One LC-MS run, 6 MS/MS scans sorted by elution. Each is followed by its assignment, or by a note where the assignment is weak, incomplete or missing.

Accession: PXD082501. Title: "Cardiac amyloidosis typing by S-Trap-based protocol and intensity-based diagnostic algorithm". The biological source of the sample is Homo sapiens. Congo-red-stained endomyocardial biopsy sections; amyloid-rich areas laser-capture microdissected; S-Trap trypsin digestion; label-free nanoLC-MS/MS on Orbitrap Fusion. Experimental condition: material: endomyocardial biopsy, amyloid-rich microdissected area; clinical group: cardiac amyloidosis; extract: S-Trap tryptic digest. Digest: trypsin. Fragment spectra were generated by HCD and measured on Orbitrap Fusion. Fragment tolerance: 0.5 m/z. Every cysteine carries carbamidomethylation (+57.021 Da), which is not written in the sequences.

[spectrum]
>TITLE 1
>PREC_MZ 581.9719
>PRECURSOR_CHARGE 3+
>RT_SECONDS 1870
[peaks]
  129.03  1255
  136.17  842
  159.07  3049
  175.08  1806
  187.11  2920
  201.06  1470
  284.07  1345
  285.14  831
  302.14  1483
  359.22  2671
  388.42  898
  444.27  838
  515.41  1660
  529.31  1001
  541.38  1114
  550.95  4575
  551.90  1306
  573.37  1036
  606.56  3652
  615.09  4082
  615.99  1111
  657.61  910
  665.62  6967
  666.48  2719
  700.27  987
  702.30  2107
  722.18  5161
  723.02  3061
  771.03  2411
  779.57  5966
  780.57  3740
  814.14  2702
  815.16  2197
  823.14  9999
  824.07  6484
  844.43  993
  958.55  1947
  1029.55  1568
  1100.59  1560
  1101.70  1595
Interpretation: VSDLTQAANK[Methyl]NNDALR
Conf.: 0.85
Species: Homo sapiens
Order taken from the database: N11-D13, A14-L15
Fragment annotation: a2 = 159.07, y1 = 175.08, b2 = 187.11, b3-H2O = 284.07, b3 = 302.14, y3 = 359.22, y12^3 = 444.27, y9^2 = 515.41, y10^2 = 550.95, y11^2 = 615.09, y12^2 = 665.62, y6 = 702.30, y13^2 = 722.18, y14^2 = 779.57, y15-H2O^2 = 814.14, y15^2 = 823.14, y7 = 844.43, y8 = 958.55, y9 = 1029.55, y10 = 1100.59

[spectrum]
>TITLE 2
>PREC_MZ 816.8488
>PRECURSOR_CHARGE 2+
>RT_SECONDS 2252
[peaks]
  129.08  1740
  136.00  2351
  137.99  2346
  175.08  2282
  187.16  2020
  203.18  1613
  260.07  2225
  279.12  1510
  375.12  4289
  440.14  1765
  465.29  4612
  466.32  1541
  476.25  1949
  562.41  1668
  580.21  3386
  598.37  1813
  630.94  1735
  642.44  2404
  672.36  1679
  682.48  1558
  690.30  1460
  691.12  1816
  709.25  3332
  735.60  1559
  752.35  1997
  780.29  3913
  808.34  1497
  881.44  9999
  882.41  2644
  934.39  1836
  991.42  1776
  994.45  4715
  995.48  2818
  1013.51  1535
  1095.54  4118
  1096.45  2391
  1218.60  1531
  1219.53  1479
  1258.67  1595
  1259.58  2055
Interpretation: DSGDYTITAEN[Deamidated]SSGSK
Conf.: 0.95
Species: Homo sapiens
Order taken from the database: D1-S2, S12-K16
Fragment annotation: y1-H2O = 129.08, Imm-Y = 136.00, a2 = 175.08, b2 = 203.18, b3 = 260.07, b4 = 375.12, y5 = 465.29, y5 iso1 = 466.32, y6 = 580.21, y7 = 709.25, b7 = 752.35, y8 = 780.29, y9 = 881.44, y9 iso1 = 882.41, y10 = 994.45, y10 iso1 = 995.48, y11 = 1095.54, y11 iso1 = 1096.45, y12 = 1258.67

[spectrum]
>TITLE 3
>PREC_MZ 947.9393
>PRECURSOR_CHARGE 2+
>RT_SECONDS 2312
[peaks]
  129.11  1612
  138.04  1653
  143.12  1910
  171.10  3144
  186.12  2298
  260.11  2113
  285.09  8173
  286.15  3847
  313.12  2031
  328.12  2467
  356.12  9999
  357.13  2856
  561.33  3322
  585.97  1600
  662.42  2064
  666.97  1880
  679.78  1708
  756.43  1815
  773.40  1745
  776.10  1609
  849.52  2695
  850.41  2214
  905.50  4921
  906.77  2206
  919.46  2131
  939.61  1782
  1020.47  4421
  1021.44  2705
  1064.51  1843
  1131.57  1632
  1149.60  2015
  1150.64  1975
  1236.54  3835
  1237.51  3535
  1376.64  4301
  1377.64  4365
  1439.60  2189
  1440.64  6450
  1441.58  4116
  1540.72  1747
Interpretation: AVNAVGM[Oxidation]SEN[Deamidated]SQESDVIK
Conf.: 0.95
Species: Homo sapiens
Order taken from the database: A1-V2, G6-M7, S11-E13, S14-V16, I17-K18
Fragment annotation: y1-H2O = 129.11, a2 = 143.12, b2 = 171.10, y2 = 260.11, b3 = 285.09, a4 = 328.12, b4 = 356.12, b4 iso1 = 357.13, y5 = 561.33, y8 = 905.50, y9 = 1020.47, y9 iso1 = 1021.44, y10-H2O = 1131.57, y10 = 1149.60, y11 = 1236.54, y11 iso1 = 1237.51, y13 = 1440.64, y13 iso1 = 1441.58

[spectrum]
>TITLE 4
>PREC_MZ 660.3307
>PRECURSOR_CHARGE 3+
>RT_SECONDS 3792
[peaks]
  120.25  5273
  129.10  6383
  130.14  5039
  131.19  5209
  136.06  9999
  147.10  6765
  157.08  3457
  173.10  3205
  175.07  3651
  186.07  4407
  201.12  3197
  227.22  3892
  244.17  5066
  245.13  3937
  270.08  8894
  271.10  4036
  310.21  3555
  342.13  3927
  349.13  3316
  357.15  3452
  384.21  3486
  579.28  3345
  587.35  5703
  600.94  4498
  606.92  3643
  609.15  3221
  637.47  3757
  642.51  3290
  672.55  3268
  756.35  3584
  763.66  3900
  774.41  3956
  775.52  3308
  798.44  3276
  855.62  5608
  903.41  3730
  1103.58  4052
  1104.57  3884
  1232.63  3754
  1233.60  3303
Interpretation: [Formyl]-LKNAYEESLEHLETFK
Conf.: 0.80
Runners-up: LK[Formyl]NAYEESLEHLETFK (prob. 0.05)
Positional isomers that this scan does not fully resolve.
Fragment annotation, assuming the first: Imm-F = 120.25, y1-H2O = 129.10, Imm-Y = 136.06, y1 = 147.10, b2 = 270.08, b3 = 384.21, y5 = 637.47, y6 = 774.41, y13^2 = 798.44, y14^2 = 855.62, y7 = 903.41, y9 = 1103.58, y10 = 1232.63, y10 iso1 = 1233.60

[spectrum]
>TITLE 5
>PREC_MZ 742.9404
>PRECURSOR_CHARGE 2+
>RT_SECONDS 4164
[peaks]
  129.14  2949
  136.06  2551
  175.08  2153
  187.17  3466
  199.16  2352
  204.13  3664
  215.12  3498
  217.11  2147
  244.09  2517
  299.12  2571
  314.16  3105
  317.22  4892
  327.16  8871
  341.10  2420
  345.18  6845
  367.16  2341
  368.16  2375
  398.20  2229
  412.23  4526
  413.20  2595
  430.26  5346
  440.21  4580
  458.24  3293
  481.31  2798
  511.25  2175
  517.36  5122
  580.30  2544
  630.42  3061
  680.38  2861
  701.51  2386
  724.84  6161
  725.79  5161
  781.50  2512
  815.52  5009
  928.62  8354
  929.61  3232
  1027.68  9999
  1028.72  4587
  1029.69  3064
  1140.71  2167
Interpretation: AGDTIVLNAISILGK
Conf.: 0.99
Species: Homo sapiens
Order taken from the database: A1-D3, G14-K15
Fragment annotation: b2 or y1-H2O = 129.14, y2-NH3 = 187.17, y2 = 204.13, b3 = 244.09, y3 = 317.22, b4-H2O = 327.16, b4 = 345.18, y4-H2O = 412.23, y4 = 430.26, b5-H2O = 440.21, b5 = 458.24, y5 = 517.36, y6 = 630.42, y7 = 701.51, y8 = 815.52, y9 = 928.62, y9 iso1 = 929.61, y10 = 1027.68, y10 iso1 = 1028.72, y11 = 1140.71

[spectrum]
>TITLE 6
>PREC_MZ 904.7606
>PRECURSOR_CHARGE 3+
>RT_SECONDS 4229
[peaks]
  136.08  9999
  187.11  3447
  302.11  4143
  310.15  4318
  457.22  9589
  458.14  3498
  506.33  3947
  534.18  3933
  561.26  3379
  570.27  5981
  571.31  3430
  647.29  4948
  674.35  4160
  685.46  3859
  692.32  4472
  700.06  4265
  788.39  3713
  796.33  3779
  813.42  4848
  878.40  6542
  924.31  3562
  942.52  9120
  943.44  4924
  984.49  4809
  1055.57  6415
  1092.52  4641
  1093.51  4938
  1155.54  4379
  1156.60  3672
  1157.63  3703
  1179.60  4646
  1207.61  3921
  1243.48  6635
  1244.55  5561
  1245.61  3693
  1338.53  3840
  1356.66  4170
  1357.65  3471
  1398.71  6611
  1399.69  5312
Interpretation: AADGTYILN[Deamidated]GDYTLSTLEQDIM[Oxidation]YK
Conf.: 0.85
Species: Homo sapiens
Order taken from the database: A1-I7, L8-D11, Y12-T13, Y23-K24
Fragment annotation: Imm-Y = 136.08, y2 = 310.15, y3 = 457.22, y3 iso1 = 458.14, b6-H2O = 561.26, y4 = 570.27, b7-H2O = 674.35, y5 = 685.46, b7 = 692.32, y6 = 813.42, y7 = 942.52, y7 iso1 = 943.44, y8 = 1055.57, b11 = 1092.52, y9 = 1156.60, y10 = 1243.48, y10 iso1 = 1244.55, y11 = 1356.66, y11 iso1 = 1357.65